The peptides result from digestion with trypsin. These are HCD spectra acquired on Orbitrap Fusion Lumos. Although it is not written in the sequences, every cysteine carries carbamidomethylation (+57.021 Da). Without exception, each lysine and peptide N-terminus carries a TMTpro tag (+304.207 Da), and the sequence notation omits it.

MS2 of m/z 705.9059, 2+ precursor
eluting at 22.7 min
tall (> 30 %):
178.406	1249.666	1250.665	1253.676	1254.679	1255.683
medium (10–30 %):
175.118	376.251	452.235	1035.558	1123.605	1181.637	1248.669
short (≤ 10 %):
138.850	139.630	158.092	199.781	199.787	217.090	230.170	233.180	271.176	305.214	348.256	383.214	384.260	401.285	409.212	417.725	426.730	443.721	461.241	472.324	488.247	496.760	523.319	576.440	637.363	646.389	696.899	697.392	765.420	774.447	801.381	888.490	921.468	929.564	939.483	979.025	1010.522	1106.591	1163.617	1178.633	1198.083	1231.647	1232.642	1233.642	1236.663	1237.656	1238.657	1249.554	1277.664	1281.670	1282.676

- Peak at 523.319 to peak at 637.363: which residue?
  The gap amounts to 114.044; the matching residue is asparagine (N) at residue mass 114.043.

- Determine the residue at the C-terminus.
  Residue: arginine (R).

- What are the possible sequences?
  AFNQSSALIR
ID confidence: confident

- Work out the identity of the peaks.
  175.118	y(1)
401.285	y(3)
472.324	y(4)
646.389	y(6)
774.447	y(7)
888.490	y(8)
1035.558	y(9)
376.251	b(1)
523.319	b(2)
637.363	b(3)
765.420	b(4)
939.483	b(6)
1010.522	b(7)
1123.605	b(8)
158.092	y(1)-NH3
271.176	y(2)-NH3
384.260	y(3)-NH3
921.468	b(6)-H2O
348.256	a(1)
696.899	precursor-H2O²⁺
697.392	precursor-NH3²⁺
305.214	tag ion